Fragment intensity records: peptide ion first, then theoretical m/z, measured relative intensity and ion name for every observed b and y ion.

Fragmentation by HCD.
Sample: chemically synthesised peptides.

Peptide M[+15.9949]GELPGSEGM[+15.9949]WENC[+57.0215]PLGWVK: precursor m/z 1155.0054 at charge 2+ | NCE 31
1. [147.113, 5] y1
2. [205.064, 61] b2
3. [246.181, 15] y2
4. [334.107, 100] b3
5. [432.261, 11] y3
6. [447.191, 16] b4
7. [489.282, 20] y4
8. [699.419, 30] y6
9. [859.449, 11] y7
10. [931.914, 50] y16^2
11. [973.492, 16] y8
12. [988.456, 4] y17^2
13. [1102.535, 13] y9
14. [1288.614, 12] y10
15. [1492.671, 7] y12
16. [1862.820, 15] y16

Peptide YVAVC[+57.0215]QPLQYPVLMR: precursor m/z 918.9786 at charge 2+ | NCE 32
1. [175.119, 7] y1
2. [263.139, 40] b2
3. [306.159, 4] y2
4. [334.176, 42] b3
5. [419.243, 4] y3
6. [433.245, 6] b4
7. [518.312, 1] y4
8. [558.815, 3] y9^2
9. [593.275, 1] b5
10. [615.365, 26] y5
11. [721.334, 2] b6
12. [778.428, 19] y6
13. [906.487, 10] y7
14. [1019.571, 5] y8
15. [1116.623, 100] y9
16. [1244.682, 17] y10
17. [1404.713, 34] y11
18. [1503.781, 5] y12
19. [1574.818, 9] y13

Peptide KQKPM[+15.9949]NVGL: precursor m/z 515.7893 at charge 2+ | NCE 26
1. [132.102, 4] y1
2. [189.123, 16] y2
3. [257.161, 15] b2
4. [288.192, 8] y3
5. [385.256, 37] b3
6. [421.731, 100] b7^2
7. [450.242, 31] b8^2
8. [629.344, 7] b5
9. [646.323, 69] y6
10. [743.387, 14] b6
11. [774.418, 37] y7
12. [842.455, 11] b7
13. [899.477, 4] b8
14. [902.476, 38] y8

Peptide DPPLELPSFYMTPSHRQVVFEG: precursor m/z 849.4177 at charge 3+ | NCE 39
1. [104.051, 19] M immonium
2. [213.087, 100] b2
3. [310.140, 89] b3
4. [423.224, 23] b4
5. [552.266, 24] b5
6. [578.299, 10] y10^2
7. [665.350, 18] b6
8. [834.447, 16] y7
9. [971.506, 22] y8
10. [1058.538, 12] y9
11. [1155.591, 85] y10
12. [1256.638, 29] y11

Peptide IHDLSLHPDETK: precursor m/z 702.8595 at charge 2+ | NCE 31
1. [147.113, 7] y1
2. [248.160, 25] y2
3. [251.150, 99] b2
4. [366.177, 53] b3
5. [377.203, 10] y3
6. [479.261, 10] b4
7. [492.230, 7] y4
8. [514.762, 2] b9^2
9. [566.293, 26] b5
10. [577.788, 5] y10^2
11. [579.283, 5] b10^2
12. [589.283, 97] y5
13. [629.807, 7] b11^2
14. [646.318, 97] y11^2
15. [679.377, 13] b6
16. [726.342, 24] y6
17. [816.436, 22] b7
18. [839.426, 12] y7
19. [926.458, 35] y8
20. [1028.516, 4] b9
21. [1039.542, 32] y9
22. [1154.569, 100] y10
23. [1157.559, 8] b10
24. [1258.606, 3] b11
25. [1291.628, 2] y11

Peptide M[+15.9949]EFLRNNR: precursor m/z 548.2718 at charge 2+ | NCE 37
1. [175.119, 44] y1
2. [277.085, 11] b2
3. [280.157, 4] y4^2
4. [289.162, 9] y2
5. [336.699, 6] y5^2
6. [403.205, 33] y3
7. [410.233, 100] y6^2
8. [424.154, 12] b3
9. [474.754, 37] y7^2
10. [559.306, 2] y4
11. [672.390, 1] y5
12. [693.339, 2] b5
13. [807.382, 1] b6
14. [819.458, 3] y6
15. [921.425, 2] b7

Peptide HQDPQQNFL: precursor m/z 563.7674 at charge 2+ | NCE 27
1. [132.102, 8] y1
2. [266.125, 11] b2
3. [279.170, 29] y2
4. [303.635, 22] b5^2
5. [367.664, 25] b6^2
6. [381.152, 52] b3
7. [393.213, 4] y3
8. [424.686, 39] b7^2
9. [478.204, 8] b4
10. [498.220, 57] b8^2
11. [521.272, 3] y4
12. [606.263, 75] b5
13. [734.322, 50] b6
14. [746.383, 4] y6
15. [848.365, 100] b7
16. [995.433, 19] b8

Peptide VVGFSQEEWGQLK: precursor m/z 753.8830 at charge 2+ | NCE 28
1. [147.113, 12] y1
2. [199.144, 56] b2
3. [256.166, 38] b3
4. [260.197, 13] y2
5. [388.255, 6] y3
6. [403.234, 7] b4
7. [445.277, 30] y4
8. [490.266, 3] b5
9. [509.254, 4] y8^2
10. [552.770, 8] y9^2
11. [618.325, 2] b6
12. [626.304, 7] y10^2
13. [631.356, 27] y5
14. [654.815, 10] y11^2
15. [704.349, 18] y12^2
16. [747.367, 4] b7
17. [760.399, 21] y6
18. [876.410, 3] b8
19. [889.441, 32] y7
20. [1017.500, 22] y8
21. [1062.489, 2] b9
22. [1104.532, 72] y9
23. [1251.600, 11] y10
24. [1308.622, 100] y11
25. [1407.690, 3] y12

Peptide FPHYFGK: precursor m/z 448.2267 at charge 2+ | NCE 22
1. [147.113, 2] y1
2. [204.134, 2] y2
3. [245.128, 9] b2
4. [273.129, 1] b4^2
5. [326.166, 100] y5^2
6. [351.203, 2] y3
7. [374.692, 40] y6^2
8. [382.187, 2] b3
9. [514.266, 6] y4
10. [545.251, 1] b4
11. [651.325, 20] y5
12. [692.319, 1] b5
13. [748.378, 9] y6
14. [749.341, 3] b6

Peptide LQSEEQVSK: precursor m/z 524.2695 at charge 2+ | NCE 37
1. [147.113, 10] y1
2. [234.145, 35] y2
3. [242.150, 33] b2
4. [329.182, 3] b3
5. [333.213, 22] y3
6. [461.272, 14] y4
7. [590.314, 18] y5
8. [719.357, 13] y6
9. [806.389, 100] y7
10. [934.448, 8] y8

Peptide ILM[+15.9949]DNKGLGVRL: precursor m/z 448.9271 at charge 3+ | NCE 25
1. [132.102, 3] y1
2. [227.175, 11] b2
3. [288.203, 1] y2
4. [366.191, 1] b6^2
5. [371.750, 1] y7^2
6. [374.211, 2] b3
7. [387.271, 1] y3
8. [428.772, 7] y8^2
9. [444.293, 10] y4
10. [486.285, 11] y9^2
11. [489.238, 1] b4
12. [557.377, 2] y5
13. [559.803, 100] y10^2
14. [607.340, 2] b11^2
15. [614.398, 12] y6
16. [616.345, 81] y11^2
17. [788.397, 2] b7
18. [856.536, 1] y8
19. [971.563, 2] y9

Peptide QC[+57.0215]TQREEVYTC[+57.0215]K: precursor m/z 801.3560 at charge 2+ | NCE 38
1. [147.113, 34] y1
2. [289.096, 8] b2
3. [307.143, 100] y2
4. [390.144, 3] b3
5. [408.191, 43] y3
6. [466.698, 15] b7^2
7. [516.232, 10] b8^2
8. [571.254, 26] y4
9. [670.323, 5] y5
10. [674.304, 5] b5
11. [799.365, 3] y6
12. [803.346, 9] b6
13. [928.408, 2] y7
14. [932.389, 68] b7
15. [1031.458, 38] b8
16. [1194.521, 23] b9
17. [1212.568, 4] y9
18. [1295.568, 13] b10
19. [1313.615, 11] y10
20. [1455.599, 4] b11
21. [1473.646, 8] y11

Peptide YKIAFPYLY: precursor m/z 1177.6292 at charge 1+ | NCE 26
1. [292.166, 7] b2
2. [295.165, 5] y2
3. [405.250, 4] b3
4. [458.229, 1] y3
5. [476.287, 8] b4
6. [555.281, 72] y4
7. [623.355, 100] b5
8. [702.350, 39] y5
9. [720.408, 9] b6
10. [773.387, 8] y6
11. [883.471, 21] b7
12. [886.471, 5] y7
13. [996.555, 75] b8
14. [1014.566, 4] y8